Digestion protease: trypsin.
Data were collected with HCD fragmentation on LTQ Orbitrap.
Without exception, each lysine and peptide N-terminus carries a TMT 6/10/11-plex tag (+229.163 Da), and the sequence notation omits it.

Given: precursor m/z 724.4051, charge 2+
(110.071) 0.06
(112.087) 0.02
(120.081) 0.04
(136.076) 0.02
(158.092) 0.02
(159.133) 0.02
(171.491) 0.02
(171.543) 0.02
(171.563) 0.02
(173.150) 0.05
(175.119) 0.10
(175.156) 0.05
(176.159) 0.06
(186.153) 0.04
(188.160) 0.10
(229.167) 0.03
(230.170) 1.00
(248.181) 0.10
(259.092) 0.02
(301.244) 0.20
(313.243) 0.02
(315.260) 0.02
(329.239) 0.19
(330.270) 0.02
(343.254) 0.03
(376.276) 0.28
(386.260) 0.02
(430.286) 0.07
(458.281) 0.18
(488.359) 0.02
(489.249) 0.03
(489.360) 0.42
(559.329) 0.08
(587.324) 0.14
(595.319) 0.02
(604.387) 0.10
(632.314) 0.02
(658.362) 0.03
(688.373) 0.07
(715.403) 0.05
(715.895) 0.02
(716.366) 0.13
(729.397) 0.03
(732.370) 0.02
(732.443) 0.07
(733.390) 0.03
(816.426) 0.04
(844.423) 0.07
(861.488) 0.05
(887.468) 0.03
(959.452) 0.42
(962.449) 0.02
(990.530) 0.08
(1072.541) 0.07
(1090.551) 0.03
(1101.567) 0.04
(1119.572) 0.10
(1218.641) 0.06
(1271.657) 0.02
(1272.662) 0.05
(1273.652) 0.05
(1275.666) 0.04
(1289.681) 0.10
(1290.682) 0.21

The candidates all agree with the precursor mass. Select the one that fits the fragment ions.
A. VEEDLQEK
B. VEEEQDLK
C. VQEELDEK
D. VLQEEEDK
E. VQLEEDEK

Option B. The b and y ion matches total 8 for A, 14 for B, 4 for C, 4 for D and 4 for E.

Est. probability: 99%
Identified fragments: 230.170 -> cleaved tag | 259.092 -> int. EE | 301.244 -> a1 | 329.239 -> b1 | 376.276 -> y1 | 430.286 -> a2 | 458.281 -> b2 | 489.360 -> y2 | 559.329 -> a3 | 587.324 -> b3 | 604.387 -> y3 | 688.373 -> a4 | 715.403 -> p-H2O²⁺ | 715.895 -> p-NH3²⁺ | 716.366 -> b4 | 732.443 -> y4 | 816.426 -> a5 | 844.423 -> b5 | 861.488 -> y5 | 959.452 -> b6 | 990.530 -> y6 | 1072.541 -> b7 | 1101.567 -> y7-H2O | 1119.572 -> y7